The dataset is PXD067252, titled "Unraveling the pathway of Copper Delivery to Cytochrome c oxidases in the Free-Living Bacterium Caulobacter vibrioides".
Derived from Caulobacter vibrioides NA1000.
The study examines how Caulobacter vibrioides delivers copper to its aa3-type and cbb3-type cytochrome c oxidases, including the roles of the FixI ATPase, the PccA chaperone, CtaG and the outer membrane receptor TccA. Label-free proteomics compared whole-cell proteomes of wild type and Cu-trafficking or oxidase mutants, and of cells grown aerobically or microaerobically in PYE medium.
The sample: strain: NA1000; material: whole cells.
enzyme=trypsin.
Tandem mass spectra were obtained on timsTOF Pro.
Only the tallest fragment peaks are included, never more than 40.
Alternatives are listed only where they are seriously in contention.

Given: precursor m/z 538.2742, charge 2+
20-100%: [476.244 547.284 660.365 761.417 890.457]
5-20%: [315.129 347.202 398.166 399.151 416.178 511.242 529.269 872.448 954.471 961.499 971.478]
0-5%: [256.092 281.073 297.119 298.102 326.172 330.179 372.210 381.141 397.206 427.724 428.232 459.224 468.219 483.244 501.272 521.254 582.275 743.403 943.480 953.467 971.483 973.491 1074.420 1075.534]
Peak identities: {"b3-H2O": 297.119, "b3-NH3": 298.102, "b3": 315.129, "y3-NH3": 330.179, "y3": 347.202, "y7-H2O^2": 372.210, "b4-H2O": 398.166, "b4-NH3": 399.151, "b4": 416.178, "y4-NH3": 459.224, "y4": 476.244, "b5-H2O": 511.242, "b5": 529.269, "y5": 547.284, "y6": 660.365, "y7-H2O": 743.403, "y7": 761.417, "y8-H2O": 872.448, "y8": 890.457, "y9-H2O": 943.480, "y9": 961.499, "prec": 1075.534}
Rank 1: NAETLAETAR
Confidence: 99%
Modified residues: none | Elemental formula: C43H74N14O18 | Monoisotopic mass: 1074.5306 Da | Mass error: +3.1 ppm | Share of listed intensity explained: 85% | Protein match: Outer membrane efflux protein (CCNA_00849, A0A0H3C7Y7) | Species: Caulobacter vibrioides | Observed mass: 1074.534 Da | Stretches of unproven order: T8-R10